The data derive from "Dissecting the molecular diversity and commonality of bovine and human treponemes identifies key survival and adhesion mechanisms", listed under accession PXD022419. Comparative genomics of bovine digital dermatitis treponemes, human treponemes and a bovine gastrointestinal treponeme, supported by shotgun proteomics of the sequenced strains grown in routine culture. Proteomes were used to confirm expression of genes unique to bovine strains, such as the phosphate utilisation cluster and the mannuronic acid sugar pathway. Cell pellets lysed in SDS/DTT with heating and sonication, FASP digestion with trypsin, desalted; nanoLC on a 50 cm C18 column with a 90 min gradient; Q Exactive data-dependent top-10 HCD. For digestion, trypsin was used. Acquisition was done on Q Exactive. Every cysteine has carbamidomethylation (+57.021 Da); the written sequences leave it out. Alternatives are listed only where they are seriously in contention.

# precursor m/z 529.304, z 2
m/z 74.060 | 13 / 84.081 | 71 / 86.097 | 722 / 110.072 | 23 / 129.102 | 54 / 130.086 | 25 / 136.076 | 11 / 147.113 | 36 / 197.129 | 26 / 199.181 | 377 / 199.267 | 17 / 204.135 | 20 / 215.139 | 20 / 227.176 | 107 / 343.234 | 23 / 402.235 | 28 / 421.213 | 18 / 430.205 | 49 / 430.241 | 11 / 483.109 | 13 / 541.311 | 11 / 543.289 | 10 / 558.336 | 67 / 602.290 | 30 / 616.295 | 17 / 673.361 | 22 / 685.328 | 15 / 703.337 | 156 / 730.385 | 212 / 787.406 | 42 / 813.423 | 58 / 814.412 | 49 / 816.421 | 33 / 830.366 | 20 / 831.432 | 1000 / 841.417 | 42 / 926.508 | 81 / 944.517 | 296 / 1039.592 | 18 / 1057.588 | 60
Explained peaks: 147.113 = y1 +K, 204.135 = y2 +G, 402.235 = y4 +PT, 558.336 = y5 +R, 673.361 = y6 +D, 730.385 = y7 +G, 831.432 = y8 +T, 944.517 = y9 +L, 227.176 = b2 +IL, 129.102 = y1-H2O, 130.086 = y1-NH3, 541.311 = y5-NH3, 813.423 = y8-H2O, 814.412 = y8-NH3, 926.508 = y9-H2O, 199.181 = a2, 197.129 = int LT-H2O, 215.139 = int LT, 430.205 = int TGDR, 74.060 = imm T, 84.081 = imm K-NH3, 86.097 = imm L/I
Plausible peptides: {"ILTGDRPTGK": "confident, 99%"}
Bond coverage: 8 of 9
Measured neutral mass: 1056.593 Da